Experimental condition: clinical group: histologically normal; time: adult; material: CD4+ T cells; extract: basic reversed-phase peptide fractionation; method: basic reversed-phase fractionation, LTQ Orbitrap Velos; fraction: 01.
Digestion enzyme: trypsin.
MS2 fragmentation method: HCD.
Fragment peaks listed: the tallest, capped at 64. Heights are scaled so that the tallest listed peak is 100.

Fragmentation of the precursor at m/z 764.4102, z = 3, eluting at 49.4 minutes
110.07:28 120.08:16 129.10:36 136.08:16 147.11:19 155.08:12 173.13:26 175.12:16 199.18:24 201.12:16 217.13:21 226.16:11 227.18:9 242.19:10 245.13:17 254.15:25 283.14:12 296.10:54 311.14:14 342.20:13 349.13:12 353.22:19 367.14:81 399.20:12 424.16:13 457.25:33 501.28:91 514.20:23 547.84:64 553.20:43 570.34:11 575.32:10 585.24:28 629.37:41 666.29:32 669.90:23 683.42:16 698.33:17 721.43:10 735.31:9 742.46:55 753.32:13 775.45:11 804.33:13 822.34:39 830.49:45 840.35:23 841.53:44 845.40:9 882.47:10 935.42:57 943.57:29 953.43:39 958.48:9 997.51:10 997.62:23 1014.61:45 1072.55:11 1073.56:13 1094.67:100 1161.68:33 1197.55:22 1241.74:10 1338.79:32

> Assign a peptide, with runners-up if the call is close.
(carb)-DHAGEISSLPFPGVVLKPAASR
Confidence: high
Alternatives: none in contention

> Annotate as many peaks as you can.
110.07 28 imm(H)
120.08 16 imm(F)
129.10 36 ?
136.08 16 ?
147.11 19 ?
155.08 12 PG internal
173.13 26 IS-CO internal
175.12 16 y1
199.18 24 ?
201.12 16 IS internal
217.13 21 PF-CO internal
226.16 11 KP internal
227.18 9 ?
242.19 10 LK internal
245.13 17 PF internal
254.15 25 PGV internal
283.14 12 ?
296.10 54 b2
311.14 14 ?
342.20 13 ?
349.13 12 b3-H2O
353.22 19 PGVV internal
367.14 81 b3
399.20 12 PFPG internal
424.16 13 b4
457.25 33 ?
501.28 91 y5
514.20 23 ?
547.84 64 y11(2+)
553.20 43 b5
570.34 11 ?
575.32 10 ?
585.24 28 ?
629.37 41 y6
666.29 32 b6
669.90 23 y13(2+)
683.42 16 ?
698.33 17 ?
721.43 10 ?
735.31 9 b7-H2O
742.46 55 y7
753.32 13 b7
775.45 11 ?
804.33 13 ?
822.34 39 b8-H2O
830.49 45 ?
840.35 23 b8
841.53 44 y8
845.40 9 ?
882.47 10 ?
935.42 57 b9-H2O
943.57 29 ?
953.43 39 b9
958.48 9 ?
997.51 10 ?
997.62 23 y10
1014.61 45 ?
1072.55 11 ?
1073.56 13 ?
1094.67 100 y11
1161.68 33 ?
1197.55 22 b11
1241.74 10 y12
1338.79 32 y13

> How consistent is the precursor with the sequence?
m/z calculated: 764.4096. Resulting error: +0.8 ppm.

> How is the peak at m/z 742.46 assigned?
For m/z 742.46, the assignment is y7: the last 7 residues (LKPAASR), charge 1+.